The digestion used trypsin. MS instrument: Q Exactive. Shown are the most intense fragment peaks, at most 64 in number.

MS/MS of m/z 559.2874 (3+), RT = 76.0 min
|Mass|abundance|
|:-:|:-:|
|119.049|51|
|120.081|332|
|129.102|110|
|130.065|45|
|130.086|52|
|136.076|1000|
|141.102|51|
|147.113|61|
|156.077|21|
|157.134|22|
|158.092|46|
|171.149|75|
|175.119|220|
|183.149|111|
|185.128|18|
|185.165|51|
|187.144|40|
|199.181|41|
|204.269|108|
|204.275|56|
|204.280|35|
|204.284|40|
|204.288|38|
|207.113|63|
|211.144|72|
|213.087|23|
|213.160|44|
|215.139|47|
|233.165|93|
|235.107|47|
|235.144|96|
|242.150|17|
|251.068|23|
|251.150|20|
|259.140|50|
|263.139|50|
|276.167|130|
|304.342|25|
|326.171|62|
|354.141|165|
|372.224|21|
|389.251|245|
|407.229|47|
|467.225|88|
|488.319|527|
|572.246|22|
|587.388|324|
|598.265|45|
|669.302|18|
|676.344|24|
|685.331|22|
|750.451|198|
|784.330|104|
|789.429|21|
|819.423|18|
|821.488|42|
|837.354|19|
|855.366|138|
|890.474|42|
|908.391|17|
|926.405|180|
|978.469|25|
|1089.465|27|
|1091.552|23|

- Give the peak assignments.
  y1: 175.119
y2: 276.167
y3: 389.251
y4: 488.319
y5: 587.388
y6: 750.451
y7: 821.488
b3: 354.141
b4: 467.225
b5: 598.265
b6: 669.302
b7: 784.330
b8: 855.366
b9: 926.405
b10: 1089.465
y1-NH3: 158.092
y2-NH3: 259.140
y3-NH3: 372.224
b8-H2O: 837.354
b9-H2O: 908.391
int(VL-CO): 185.165
int(LT-CO): 187.144
int(AY-CO): 207.113
int(VL): 213.160
int(LT): 215.139
int(AY): 235.107
int(YV-CO): 235.144
int(HI): 251.150
int(YV): 263.139
Imm-Y: 136.076

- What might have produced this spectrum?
  TDHIMADAAYVVLTR
Match probability: 0.99

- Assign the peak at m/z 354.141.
  For m/z 354.141, the assignment is b3: the first 3 residues (TDH), charge 1+.